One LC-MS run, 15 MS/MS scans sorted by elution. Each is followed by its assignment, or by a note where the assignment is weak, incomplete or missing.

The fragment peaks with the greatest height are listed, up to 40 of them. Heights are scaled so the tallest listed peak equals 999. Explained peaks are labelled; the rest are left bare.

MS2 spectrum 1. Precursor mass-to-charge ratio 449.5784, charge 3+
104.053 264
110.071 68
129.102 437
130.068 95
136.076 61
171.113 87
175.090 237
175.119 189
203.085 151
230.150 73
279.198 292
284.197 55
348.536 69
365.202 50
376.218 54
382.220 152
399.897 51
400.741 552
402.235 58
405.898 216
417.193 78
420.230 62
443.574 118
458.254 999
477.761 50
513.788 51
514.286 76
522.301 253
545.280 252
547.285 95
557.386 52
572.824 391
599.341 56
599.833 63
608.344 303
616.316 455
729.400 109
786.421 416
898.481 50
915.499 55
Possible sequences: no reliable match
A peptide near this m/z would explain some peaks: LGLANQQR [z=2] - b2 171.113, y1 175.119, b3 284.197, y4 545.280, y5 616.316, y6 729.400, y7 786.421

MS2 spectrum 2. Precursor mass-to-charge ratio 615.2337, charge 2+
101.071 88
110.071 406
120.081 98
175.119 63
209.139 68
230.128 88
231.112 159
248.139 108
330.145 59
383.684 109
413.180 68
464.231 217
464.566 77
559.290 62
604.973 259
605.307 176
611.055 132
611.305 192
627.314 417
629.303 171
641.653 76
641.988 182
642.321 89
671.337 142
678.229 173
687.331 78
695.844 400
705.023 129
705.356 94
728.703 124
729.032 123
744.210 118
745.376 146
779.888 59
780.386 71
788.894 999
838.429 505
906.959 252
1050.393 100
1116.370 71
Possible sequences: no peptide assigned

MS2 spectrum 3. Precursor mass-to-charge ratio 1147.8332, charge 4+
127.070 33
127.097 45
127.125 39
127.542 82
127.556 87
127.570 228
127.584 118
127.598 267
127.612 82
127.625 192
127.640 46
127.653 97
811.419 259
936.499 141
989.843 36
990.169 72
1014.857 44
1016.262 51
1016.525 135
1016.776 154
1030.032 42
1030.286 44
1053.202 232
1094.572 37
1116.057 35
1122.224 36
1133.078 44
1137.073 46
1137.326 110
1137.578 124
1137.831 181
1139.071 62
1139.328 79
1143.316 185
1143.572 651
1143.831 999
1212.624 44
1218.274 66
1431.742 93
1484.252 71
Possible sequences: unassigned

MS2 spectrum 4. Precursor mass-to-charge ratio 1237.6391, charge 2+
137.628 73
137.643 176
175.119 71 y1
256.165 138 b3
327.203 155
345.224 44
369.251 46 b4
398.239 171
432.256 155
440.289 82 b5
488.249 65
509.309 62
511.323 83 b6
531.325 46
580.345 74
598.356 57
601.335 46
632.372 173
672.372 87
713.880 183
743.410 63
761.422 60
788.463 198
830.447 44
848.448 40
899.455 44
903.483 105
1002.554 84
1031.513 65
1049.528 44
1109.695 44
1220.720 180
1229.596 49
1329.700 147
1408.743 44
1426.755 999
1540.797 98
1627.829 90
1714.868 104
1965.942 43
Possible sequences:
  ALAIAAHEGMAAWAVSAPDVPNRR	60%

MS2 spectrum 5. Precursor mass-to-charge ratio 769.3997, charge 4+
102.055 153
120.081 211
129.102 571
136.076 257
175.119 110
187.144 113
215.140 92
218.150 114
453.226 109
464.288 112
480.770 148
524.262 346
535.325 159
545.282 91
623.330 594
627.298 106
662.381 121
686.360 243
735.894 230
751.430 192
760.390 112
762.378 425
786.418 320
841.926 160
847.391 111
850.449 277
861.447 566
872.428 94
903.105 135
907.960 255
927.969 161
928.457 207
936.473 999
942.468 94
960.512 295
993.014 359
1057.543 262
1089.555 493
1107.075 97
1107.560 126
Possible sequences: unknown

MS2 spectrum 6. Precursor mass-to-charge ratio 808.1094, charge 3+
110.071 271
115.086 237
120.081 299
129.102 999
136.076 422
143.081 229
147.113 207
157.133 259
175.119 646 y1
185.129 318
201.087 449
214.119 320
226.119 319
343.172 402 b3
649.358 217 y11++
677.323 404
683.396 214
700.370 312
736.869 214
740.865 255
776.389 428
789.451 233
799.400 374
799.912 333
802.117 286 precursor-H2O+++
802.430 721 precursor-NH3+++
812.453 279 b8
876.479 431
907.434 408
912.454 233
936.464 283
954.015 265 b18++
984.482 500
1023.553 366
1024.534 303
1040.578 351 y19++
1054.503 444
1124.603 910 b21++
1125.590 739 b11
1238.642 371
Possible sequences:
  RADALTALPSELQAPTRDLLDR	60%

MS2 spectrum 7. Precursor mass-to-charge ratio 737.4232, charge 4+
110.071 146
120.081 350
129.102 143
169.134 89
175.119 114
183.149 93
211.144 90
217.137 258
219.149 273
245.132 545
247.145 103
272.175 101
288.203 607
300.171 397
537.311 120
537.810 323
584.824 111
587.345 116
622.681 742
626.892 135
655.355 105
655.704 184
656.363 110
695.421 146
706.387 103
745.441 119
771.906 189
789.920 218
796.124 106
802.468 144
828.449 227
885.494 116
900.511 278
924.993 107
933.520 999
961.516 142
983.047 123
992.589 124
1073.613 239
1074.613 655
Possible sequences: no reliable match

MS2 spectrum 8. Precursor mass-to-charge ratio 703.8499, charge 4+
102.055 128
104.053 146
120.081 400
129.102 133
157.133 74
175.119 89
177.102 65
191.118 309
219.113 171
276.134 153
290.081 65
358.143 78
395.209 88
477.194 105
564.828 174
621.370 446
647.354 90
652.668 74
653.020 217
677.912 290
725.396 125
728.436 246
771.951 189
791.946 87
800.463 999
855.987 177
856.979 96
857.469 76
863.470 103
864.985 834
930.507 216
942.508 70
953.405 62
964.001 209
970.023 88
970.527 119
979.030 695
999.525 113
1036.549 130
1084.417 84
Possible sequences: none found

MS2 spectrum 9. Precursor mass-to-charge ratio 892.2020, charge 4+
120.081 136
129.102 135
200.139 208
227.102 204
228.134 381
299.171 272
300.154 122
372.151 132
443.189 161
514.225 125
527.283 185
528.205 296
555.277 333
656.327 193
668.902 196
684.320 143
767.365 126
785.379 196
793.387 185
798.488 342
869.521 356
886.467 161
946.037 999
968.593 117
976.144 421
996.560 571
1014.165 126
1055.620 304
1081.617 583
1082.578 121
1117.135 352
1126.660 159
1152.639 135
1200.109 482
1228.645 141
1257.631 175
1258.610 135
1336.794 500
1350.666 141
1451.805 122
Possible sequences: no reliable match
A peptide near this m/z would explain some peaks: AGQDAAGLTPAASLDPLASVAPDLVAKR [z=3] - b4 372.151, b5 443.189, b6 514.225, b9 785.379, y7 798.488, y8 869.521, y9 968.593, y10 1055.620, y11 1126.660, y13 1336.794

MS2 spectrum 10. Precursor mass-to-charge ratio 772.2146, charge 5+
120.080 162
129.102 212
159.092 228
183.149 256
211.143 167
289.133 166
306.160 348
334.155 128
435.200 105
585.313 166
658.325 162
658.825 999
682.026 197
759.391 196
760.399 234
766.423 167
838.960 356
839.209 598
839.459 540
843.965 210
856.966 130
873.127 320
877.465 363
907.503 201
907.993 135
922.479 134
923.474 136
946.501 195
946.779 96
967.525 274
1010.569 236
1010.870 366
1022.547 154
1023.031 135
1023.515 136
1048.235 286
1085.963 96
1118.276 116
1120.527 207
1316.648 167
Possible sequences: no confident match

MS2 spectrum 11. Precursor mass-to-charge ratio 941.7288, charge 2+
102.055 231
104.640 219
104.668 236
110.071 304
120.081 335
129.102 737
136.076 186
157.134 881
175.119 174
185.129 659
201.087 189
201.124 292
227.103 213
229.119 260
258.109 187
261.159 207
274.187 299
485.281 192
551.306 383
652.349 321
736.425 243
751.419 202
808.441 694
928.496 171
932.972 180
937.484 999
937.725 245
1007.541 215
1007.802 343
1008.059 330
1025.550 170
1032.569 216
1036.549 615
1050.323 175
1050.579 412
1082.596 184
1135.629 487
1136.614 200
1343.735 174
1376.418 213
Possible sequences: no confident match

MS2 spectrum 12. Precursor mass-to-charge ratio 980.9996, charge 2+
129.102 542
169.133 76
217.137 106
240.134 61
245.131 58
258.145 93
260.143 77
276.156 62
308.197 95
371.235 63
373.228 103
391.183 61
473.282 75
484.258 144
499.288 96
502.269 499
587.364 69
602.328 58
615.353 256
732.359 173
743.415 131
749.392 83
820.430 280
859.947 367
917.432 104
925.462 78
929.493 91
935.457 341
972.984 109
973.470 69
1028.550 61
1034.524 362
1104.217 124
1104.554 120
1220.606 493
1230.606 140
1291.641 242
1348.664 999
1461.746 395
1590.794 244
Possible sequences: unassigned

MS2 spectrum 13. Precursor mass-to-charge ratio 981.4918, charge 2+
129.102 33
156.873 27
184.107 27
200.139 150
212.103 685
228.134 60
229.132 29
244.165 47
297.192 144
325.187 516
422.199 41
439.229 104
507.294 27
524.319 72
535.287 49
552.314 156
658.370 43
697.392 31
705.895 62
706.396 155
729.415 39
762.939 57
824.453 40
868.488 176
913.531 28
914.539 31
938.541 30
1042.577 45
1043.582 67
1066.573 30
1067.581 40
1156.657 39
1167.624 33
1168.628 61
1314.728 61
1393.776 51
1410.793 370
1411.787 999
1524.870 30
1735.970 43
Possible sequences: unassigned
A peptide near this m/z would explain some peaks: NLPNIPGTIEALAALETPK [z=2] - b2 228.134, y2 244.165, b3 325.187, b4 439.229, b5 552.314, y7 729.415, y9 913.531, y10 1042.577, y14 1410.793

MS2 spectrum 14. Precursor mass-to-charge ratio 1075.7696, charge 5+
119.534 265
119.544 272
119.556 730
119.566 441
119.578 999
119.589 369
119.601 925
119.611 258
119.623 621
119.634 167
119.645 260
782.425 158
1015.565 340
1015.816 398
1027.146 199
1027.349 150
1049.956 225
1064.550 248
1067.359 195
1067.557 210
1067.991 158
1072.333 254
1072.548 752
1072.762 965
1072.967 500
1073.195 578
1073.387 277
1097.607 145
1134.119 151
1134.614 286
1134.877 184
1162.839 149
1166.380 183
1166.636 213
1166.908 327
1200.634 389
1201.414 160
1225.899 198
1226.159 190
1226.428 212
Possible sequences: not identified

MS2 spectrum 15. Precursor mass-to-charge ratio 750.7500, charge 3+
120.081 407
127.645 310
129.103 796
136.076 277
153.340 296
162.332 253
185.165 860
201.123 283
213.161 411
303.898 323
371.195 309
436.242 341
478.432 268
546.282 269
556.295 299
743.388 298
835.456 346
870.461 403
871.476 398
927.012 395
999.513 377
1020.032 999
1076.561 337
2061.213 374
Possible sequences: none found

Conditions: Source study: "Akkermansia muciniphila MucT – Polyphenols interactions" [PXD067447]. Sample: Akkermansia muciniphila ATCC BAA-835. The study examines how the gut bacterium Akkermansia muciniphila MucT adapts at the proteome level to dietary proanthocyanidins, with attention to iron acquisition and xenosiderophore uptake. Cultures were grown in basal medium with cranberry PACs, grape skin PACs, urolithin A or a vehicle control, in triplicate, and harvested after 12 and 21 hours. Experimental condition: strain: MucT (ATCC BAA-835); material: cells; medium: basal medium; treatment: vehicle control; time: 21 h. The proteins were cleaved with trypsin. Instrument = Orbitrap Exploris 480; fragmentation = HCD.